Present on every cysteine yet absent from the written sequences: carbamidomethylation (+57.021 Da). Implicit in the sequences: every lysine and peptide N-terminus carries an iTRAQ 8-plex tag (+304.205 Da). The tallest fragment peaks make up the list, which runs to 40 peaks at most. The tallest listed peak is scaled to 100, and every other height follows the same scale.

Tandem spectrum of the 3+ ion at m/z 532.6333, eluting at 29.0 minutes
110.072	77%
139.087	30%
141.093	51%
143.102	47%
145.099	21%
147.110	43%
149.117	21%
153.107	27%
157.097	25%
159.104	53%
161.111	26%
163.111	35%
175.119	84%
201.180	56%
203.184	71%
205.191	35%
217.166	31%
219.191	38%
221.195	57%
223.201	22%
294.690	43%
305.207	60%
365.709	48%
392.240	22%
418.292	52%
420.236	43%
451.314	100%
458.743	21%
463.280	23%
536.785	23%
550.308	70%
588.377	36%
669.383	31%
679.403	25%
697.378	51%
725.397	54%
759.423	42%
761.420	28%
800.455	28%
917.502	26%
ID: SASFVPDHK (confidence 0.99)
Modifications: only the fixed ones
Elemental formula: C58[13C]14H114N18[15N]2O20
Monoisotopic mass: 1594.8929 Da
Precursor error: -9.3 ppm
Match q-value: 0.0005
Precursor neutral mass: 1594.878 Da
Residues the ladder does not order: P6-D7
Matched peaks: 110.07 = imm(H); 294.69 = y2++; 392.24 = b1; 451.31 = y1; 463.28 = b2; 550.31 = b3; 588.38 = y2; 669.38 = a4; 697.38 = b4; 800.46 = y4

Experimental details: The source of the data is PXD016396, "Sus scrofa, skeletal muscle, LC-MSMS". Sampled organism(s): Sus scrofa domesticus. Experimental condition: run type: fraction series; strain: Duroc x Landrace x Large White crossbred; material: longissimus dorsi skeletal muscle; multiplexed diets: control (1.31% lysine), lysine deficiency (0.83% lysine), lysine rescue, pooled reference; fraction: 12. Proteins were proteolysed with trypsin. Data were collected with HCD fragmentation on Orbitrap Fusion.